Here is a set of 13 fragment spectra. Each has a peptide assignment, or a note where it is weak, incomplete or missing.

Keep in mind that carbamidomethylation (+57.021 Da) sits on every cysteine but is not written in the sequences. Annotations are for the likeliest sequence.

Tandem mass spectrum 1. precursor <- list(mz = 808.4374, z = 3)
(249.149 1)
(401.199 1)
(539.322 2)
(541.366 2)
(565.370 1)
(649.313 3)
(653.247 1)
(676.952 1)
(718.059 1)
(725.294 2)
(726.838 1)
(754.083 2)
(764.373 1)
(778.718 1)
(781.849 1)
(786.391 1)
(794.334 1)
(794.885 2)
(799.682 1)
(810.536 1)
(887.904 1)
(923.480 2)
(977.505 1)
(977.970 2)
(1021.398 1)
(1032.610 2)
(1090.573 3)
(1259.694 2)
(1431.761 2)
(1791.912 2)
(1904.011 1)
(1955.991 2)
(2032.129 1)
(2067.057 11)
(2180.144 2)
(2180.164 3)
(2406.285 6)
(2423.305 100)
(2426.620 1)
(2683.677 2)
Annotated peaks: 541.366 y5, 1032.610 y10, 1904.011 y17, 2032.129 y18 +K, 754.083 y20³⁺ +LD, 649.313 b5, 786.391 b6 +H, 977.505 b17²⁺, 2067.057 b18 +I, 2180.144 b19 +L, 1090.573 b19²⁺, 2423.305 precursor
Rank 1: YLDKEHYTLIDHSPVAAILPK
Conf.: strong, 90%
Could also be: nothing close
Precursor error: +0.3 ppm
Share of listed intensity explained: 73%

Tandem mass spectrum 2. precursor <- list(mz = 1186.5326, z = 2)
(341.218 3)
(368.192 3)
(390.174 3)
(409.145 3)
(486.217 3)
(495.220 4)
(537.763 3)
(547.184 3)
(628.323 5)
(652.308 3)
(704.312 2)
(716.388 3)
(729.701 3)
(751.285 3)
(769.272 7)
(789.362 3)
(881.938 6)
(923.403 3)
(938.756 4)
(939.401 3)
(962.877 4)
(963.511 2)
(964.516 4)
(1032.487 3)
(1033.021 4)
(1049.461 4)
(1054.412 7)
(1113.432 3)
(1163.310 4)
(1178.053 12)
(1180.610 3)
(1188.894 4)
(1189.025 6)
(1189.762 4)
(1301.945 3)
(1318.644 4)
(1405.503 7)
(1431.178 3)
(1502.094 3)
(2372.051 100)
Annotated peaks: 652.308 y5, 963.511 y8 +PLT, 1318.644 y11 +PEE, 939.401 b9, 1054.412 b10 +D, 751.285 b7-H2O, 2372.051 precursor
Rank 1: EGGHSDWLGDPEEPLTGFSWR
Conf.: weak, 60%
Could also be: another sequence or form, weak, 40%

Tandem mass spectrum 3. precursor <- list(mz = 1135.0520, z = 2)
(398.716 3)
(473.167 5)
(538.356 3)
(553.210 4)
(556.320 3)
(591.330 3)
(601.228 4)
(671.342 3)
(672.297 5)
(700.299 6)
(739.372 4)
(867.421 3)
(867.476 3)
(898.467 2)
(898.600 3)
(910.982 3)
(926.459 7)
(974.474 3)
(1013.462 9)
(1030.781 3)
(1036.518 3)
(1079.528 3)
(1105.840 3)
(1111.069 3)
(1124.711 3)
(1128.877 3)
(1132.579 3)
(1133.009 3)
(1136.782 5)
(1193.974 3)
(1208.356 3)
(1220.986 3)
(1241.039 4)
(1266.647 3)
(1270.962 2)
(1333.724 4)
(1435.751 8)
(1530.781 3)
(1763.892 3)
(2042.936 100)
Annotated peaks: 591.330 y5, 867.421 y7 +EM(ox), 2042.936 y17, 926.459 b8, 1132.579 y10-CH4SO, 1013.462 y17-NH3²⁺, 898.467 a8, 473.167 int. PEMD, 601.228 int. PEMDQ, 700.299 int. PEMDQV
Rank 1: LIPEMDQVFTEVEM(ox)TTLEK
Conf.: weak, 55%
Could also be: another sequence or form, weak, 45%

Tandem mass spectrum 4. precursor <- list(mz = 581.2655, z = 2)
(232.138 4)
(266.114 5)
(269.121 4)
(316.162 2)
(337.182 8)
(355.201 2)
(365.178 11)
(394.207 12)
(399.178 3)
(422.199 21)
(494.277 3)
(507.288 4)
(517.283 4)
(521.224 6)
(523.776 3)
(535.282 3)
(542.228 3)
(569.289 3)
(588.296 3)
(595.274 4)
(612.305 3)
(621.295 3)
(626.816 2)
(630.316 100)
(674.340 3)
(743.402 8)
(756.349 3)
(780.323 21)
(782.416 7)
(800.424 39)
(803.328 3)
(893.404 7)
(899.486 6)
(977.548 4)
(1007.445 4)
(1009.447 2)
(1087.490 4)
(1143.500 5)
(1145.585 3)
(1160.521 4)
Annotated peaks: 521.224 y3 +WCR, 780.323 y5 +CV, 893.404 y6 +L, 1007.445 y7 +N, 269.121 b3 +GPN, 365.178 b4-NH3
Rank 1: GPNLCVWCR
Conf.: very strong, 99%
Could also be: nothing close
Precursor error: -4.7 ppm
Share of listed intensity explained: 16%

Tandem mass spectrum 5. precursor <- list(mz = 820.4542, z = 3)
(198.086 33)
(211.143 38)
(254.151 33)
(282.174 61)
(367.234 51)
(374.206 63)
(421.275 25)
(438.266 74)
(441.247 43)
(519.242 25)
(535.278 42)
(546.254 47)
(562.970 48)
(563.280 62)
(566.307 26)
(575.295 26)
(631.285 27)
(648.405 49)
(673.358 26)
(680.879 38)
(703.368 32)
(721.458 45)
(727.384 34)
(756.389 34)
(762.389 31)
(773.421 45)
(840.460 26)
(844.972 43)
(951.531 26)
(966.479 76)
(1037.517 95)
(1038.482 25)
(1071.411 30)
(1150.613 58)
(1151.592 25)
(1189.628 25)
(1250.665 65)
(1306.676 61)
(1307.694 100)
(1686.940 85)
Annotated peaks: 762.389 y6, 966.479 y8 +FG, 1037.517 y9 +A, 1150.613 y10 +I, 1306.676 y12 +GV, 1686.940 y16, 563.280 b5, 773.421 b7 +PL, 546.254 b5-NH3, 756.389 b7-NH3
Rank 1: TVSQFPLPLAVGVIAFGSSHLYR
Conf.: strong, 90%
Could also be: nothing close
Precursor error: +1.4 ppm
Share of listed intensity explained: 33%

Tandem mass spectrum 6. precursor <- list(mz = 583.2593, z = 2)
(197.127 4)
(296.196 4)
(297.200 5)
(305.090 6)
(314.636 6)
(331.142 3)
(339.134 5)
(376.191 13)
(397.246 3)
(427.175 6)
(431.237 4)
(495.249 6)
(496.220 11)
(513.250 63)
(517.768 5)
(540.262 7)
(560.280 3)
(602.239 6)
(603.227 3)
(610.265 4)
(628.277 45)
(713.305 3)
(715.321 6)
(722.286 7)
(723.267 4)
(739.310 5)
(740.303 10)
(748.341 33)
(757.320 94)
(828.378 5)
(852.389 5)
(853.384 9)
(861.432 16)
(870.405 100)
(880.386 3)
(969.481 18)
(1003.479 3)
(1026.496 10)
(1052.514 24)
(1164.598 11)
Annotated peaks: 431.237 y3 +HFK, 560.280 y4 +E, 748.341 y6 +GM, 861.432 y7 +L, 305.090 b3 +SGC
Rank 1: SGCLGMEHFK
Conf.: strong, 90%
Could also be: nothing close
Precursor error: -1.3 ppm
Share of listed intensity explained: 11%

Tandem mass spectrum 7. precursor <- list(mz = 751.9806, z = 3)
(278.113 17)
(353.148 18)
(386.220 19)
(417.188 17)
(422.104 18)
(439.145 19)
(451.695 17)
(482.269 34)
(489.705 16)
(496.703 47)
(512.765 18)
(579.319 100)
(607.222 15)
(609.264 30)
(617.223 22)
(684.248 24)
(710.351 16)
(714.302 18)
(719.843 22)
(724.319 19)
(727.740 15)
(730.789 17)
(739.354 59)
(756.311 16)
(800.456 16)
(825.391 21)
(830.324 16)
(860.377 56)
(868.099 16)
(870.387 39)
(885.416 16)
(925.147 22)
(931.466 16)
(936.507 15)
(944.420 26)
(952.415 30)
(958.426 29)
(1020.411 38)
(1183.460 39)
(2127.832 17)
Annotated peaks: 482.269 y4, 579.319 y5 +P, 739.354 y6 +C, 870.387 y7 +M, 860.377 b7, 1020.411 b8 +C, 1183.460 b9 +Y, 609.264 y10-NH3²⁺, 684.248 b11-NH3²⁺
Rank 1: CYKFGGFCYNSMCPPHTK
Conf.: strong, 90%
Could also be: nothing close
Precursor error: -2.9 ppm
Share of listed intensity explained: 41%

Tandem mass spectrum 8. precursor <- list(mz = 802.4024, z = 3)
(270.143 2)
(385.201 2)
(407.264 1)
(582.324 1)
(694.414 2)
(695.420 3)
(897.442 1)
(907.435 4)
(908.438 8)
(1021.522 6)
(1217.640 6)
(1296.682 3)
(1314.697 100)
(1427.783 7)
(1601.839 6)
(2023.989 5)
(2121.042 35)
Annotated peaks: 907.435 y16²⁺, 2023.989 y18 +PL, 2121.042 y19 +P, 407.264 int. VPPL
Rank 1: GQVPPLVTTECVIQDQGHSSPR
Conf.: weak, 60%
Could also be: another sequence or form, weak, 40%

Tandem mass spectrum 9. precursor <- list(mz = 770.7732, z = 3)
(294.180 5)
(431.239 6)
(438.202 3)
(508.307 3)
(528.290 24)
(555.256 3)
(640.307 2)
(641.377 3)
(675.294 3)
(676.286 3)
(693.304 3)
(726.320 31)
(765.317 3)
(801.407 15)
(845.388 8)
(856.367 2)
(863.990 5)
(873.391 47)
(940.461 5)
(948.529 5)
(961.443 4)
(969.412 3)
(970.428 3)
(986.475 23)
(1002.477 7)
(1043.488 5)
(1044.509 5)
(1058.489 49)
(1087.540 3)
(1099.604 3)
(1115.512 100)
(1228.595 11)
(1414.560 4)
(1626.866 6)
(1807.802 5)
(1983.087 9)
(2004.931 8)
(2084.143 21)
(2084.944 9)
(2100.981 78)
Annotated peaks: 1626.866 y14, 948.529 y17²⁺ +GIV, 1983.087 y18 +S, 2084.143 y19 +T
Rank 1: LLTSGIVTQVFPLHDTEALKK
Conf.: weak, 60%
Could also be: another sequence or form, weak, 40%

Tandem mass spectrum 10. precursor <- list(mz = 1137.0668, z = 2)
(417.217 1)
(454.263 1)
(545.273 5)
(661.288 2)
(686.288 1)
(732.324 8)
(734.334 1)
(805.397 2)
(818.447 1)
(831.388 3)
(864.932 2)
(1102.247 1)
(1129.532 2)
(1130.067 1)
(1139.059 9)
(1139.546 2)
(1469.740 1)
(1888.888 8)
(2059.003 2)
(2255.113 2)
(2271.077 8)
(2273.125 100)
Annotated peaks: 417.217 y3 +QNR, 661.288 y5 +DE, 732.324 y6 +A, 831.388 y7 +V, 864.932 y15²⁺, 1888.888 y16 +C, 2059.003 y18 +GL, 545.273 b5, 805.397 b7 +PY, 2273.125 precursor
Rank 1: ITGLCPYGPQEILVADEQNR
Conf.: strong, 90%
Could also be: nothing close
Precursor error: +1.4 ppm
Share of listed intensity explained: 81%

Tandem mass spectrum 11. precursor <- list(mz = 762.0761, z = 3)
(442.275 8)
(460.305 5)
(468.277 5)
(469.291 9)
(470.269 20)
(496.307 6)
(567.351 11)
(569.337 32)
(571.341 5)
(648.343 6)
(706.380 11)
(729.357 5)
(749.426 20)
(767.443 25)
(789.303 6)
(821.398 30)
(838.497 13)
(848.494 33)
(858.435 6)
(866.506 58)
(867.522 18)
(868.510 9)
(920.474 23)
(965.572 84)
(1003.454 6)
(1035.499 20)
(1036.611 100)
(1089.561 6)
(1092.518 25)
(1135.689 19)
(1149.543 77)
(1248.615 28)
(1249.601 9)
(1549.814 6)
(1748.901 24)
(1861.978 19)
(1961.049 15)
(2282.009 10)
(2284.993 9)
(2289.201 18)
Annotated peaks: 460.305 y4, 706.380 y6 +MD, 821.398 y7 +D, 920.474 y8 +V, 1035.499 y9 +D, 1092.518 y10 +G, 1149.543 y11 +G, 1248.615 y12 +V, 858.435 y17²⁺, 470.269 b4, 569.337 b5 +V, 767.443 b7 +PT, 866.506 b8 +V, 965.572 b9 +V, 1036.611 b10 +A, 1135.689 b11 +V, 749.426 b7-H2O, 848.494 b8-H2O, 442.275 a4, 468.277 int. PTVVA, 567.351 int. PTVVAV
Rank 1: KQNVVPTVVAVGGDVDMDVLTK
Conf.: very strong, 99%
Could also be: nothing close
Precursor error: -3.5 ppm
Share of listed intensity explained: 76%

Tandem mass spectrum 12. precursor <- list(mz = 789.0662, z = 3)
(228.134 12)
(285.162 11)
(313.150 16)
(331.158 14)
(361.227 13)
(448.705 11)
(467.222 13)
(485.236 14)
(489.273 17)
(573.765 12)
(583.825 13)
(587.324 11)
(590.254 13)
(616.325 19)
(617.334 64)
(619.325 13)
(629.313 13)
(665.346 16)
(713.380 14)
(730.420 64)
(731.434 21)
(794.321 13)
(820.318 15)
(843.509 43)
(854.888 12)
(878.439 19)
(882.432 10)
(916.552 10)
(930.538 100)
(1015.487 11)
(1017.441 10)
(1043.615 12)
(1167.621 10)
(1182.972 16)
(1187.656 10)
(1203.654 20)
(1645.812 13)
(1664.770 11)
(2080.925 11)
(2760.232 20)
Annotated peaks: 489.273 y4, 617.334 y5 +Q, 730.420 y6 +L, 843.509 y7 +L, 930.538 y8 +S, 1043.615 y9 +L, 1203.654 y10 +C, 331.158 b4, 616.325 b7 +ATL, 713.380 y6-NH3, 1645.812 y14-NH3, 313.150 b4-H2O, 485.236 b6-H2O, 1015.487 b11-H2O
Rank 1: ATSAATLSCLGECLSLLQQSVR
Conf.: strong, 90%
Could also be: nothing close
Precursor error: -0.4 ppm
Share of listed intensity explained: 55%

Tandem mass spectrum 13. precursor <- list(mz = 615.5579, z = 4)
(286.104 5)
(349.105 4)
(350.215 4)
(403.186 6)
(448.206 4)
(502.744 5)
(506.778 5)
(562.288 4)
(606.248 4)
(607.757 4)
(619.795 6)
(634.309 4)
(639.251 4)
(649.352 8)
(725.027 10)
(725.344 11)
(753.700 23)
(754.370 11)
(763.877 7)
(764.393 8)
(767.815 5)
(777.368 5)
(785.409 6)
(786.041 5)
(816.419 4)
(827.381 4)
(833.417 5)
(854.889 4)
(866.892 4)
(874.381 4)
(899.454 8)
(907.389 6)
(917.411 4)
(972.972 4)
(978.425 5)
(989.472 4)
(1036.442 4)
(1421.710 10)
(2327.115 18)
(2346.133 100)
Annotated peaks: 785.409 y6, 899.454 y7 +N, 506.778 y8²⁺ +L, 763.877 y13²⁺, 753.700 y19³⁺, 2346.133 y20 +S, 562.288 y9-H2O²⁺, 619.795 y10-NH3²⁺, 1421.710 y12-H2O
Rank 1: LSSCDRLTSAINELNHCLSLR
Conf.: strong, 90%
Could also be: nothing close
Precursor error: -1.3 ppm
Share of listed intensity explained: 49%

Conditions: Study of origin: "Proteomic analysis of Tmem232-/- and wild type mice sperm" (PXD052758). The sample under study is from Mus musculus. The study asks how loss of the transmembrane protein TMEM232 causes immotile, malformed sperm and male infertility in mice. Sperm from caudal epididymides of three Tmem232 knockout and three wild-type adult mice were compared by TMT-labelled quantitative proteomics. Digestion: trypsin. Measured on timsTOF Pro. Fragments with a clear isotope pattern were recalculated as singly charged ions.